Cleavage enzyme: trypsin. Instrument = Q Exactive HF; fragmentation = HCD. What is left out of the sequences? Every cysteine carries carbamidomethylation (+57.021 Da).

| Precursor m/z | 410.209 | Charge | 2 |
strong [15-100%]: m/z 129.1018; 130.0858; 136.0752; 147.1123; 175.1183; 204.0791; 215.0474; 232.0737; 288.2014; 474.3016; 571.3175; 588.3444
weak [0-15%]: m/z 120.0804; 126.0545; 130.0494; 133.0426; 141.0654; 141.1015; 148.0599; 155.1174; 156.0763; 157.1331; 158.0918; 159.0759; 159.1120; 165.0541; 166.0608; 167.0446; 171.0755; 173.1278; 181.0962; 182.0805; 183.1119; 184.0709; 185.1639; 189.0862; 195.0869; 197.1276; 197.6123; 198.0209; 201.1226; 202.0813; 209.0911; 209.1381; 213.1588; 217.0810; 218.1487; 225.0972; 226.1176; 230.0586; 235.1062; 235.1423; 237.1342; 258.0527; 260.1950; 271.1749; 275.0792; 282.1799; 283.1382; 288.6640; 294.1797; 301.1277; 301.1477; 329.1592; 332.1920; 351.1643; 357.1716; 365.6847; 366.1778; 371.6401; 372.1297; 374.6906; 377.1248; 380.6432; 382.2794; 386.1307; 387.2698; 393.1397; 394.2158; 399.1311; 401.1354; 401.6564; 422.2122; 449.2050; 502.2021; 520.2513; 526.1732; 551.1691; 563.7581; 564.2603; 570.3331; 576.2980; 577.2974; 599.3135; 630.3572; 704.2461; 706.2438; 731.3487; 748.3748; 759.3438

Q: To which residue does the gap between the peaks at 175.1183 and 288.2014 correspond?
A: Observed 113.0831, residue mass 113.0841, matched to leucine or isoleucine (L/I).

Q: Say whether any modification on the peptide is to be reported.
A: No, there is none to report.

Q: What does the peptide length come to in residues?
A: 7 amino acid residues.

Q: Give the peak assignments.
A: y1 = 175.1183, y2 = 288.2014, y3 = 387.2698, y4 = 474.3016, y5 = 588.3444, y6 = 748.3748, y6(2+) = 374.6906, b2 = 232.0737, y1-NH3 = 158.0918, y2-NH3 = 271.1749, y5-H2O = 570.3331, y5-NH3 = 571.3175, y6-NH3 = 731.3487, y6-H2O(2+) = 365.6847, y6-NH3(2+) = 366.1778, a2 = 204.0791, int NS-H2O = 184.0709, int VI-CO = 185.1639, int NS = 202.0813, int VI = 213.1588, int CN = 275.0792, int NSV-H2O = 283.1382, int NSV = 301.1477, imm(C(cam)) = 133.0426

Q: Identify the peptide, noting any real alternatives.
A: ACNSVIR
How sure: 99%